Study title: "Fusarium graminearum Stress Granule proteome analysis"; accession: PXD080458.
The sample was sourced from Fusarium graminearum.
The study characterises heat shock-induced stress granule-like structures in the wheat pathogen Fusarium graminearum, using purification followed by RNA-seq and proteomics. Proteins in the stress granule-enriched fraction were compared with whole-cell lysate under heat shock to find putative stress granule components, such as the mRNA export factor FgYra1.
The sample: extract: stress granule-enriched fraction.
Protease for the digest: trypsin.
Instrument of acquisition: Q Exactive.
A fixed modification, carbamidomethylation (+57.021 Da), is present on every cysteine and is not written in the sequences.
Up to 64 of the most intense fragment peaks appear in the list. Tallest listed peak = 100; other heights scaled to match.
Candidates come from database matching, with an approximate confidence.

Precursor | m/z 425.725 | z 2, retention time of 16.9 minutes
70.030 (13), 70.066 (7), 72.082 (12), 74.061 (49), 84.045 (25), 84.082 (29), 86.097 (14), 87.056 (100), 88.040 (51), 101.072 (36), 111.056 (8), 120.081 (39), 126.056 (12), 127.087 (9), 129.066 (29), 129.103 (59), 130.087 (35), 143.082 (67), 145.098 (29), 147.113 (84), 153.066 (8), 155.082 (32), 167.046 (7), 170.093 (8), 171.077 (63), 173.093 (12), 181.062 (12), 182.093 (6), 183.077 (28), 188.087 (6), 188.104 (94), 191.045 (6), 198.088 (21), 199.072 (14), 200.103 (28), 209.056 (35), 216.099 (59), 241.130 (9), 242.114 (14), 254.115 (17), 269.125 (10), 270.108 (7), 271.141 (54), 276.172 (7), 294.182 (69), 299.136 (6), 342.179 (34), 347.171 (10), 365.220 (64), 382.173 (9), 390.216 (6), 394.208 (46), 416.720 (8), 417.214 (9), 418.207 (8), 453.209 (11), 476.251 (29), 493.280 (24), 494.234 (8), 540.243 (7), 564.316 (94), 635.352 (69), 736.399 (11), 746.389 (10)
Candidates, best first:
1) NTAAQAFK (confidence 99%)
Mods: none
Chemical formula: C37H59N11O12
Monoisotopic mass: 849.4345 Da
Intensity explained: 74%
Source protein: 60S ribosomal protein L8 (FUG_LOCUS660, A0A2H3FLG9)
Organism: Gibberella zeae
Residues the ladder does not order: none
Interpreted peaks: y1 at 147.113, y2 at 294.182, y3 at 365.220, y4 at 493.280, y5 at 564.316, y6 at 635.352, y7 at 736.399, b2 at 216.099, y1-H2O at 129.103, y1-NH3 at 130.087, y2-H2O at 276.172, y4-NH3 at 476.251, b2-H2O at 198.088, b2-NH3 at 199.072, b3-H2O at 269.125, b3-NH3 at 270.108, b6-NH3 at 540.243, a1 at 87.056, a2 at 188.104, p-H2O 2+ at 416.720, p-NH3 2+ at 417.214, internal AA at 143.082, internal TA-CO at 145.098, internal TA-H2O at 155.082, internal TA at 173.093, internal AQ at 200.103, internal AAQ at 271.141, internal AAQA at 342.179, internal QAF at 347.171, internal AQAF at 418.207, imm. T at 74.061, imm. Q-NH3 at 84.045, imm. K-NH3 at 84.082, imm. Q at 101.072, imm. F at 120.081